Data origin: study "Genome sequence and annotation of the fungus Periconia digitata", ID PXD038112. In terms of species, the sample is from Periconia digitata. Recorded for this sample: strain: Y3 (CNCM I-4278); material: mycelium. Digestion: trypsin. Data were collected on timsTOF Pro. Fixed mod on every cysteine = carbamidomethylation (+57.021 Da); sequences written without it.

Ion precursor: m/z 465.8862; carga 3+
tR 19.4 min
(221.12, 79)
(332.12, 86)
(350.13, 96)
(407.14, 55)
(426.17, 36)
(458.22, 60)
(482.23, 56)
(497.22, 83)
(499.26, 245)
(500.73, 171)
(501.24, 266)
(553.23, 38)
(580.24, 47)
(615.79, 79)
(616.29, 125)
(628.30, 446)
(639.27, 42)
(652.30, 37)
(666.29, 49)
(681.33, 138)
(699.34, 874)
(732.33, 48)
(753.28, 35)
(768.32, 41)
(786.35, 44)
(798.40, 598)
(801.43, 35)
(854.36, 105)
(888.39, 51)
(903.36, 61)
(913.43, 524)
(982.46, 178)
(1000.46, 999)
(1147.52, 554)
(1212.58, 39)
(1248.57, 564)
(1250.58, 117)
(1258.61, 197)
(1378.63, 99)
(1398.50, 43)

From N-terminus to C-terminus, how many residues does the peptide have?
Number of residues: 12.

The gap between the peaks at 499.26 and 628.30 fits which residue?
The separation is 129.04, consistent with glutamate (E) at residue mass 129.04.

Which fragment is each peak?
a2 221.12
internal-FSD-H2O 332.12
internal-FSD 350.13
y4-NH3 482.23
y4 499.26
y9(2+) 500.73
b5-H2O 580.24
y11-H2O(2+) 615.79
y11-NH3(2+) 616.29
y5 628.30
y6-H2O 681.33
y6 699.34
y7 798.40
y8 913.43
y9-H2O 982.46
y9 1000.46
y10 1147.52
y11 1248.57

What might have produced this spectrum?
FTFSDVAEHNTK, very strong

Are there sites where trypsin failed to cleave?
None.

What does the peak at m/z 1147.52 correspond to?
The signal at m/z 1147.52 corresponds to y10, namely the last 10 residues (FSDVAEHNTK), charge 1+.

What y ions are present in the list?
y4, y5, y6, y7, y8, y9, y10 and y11.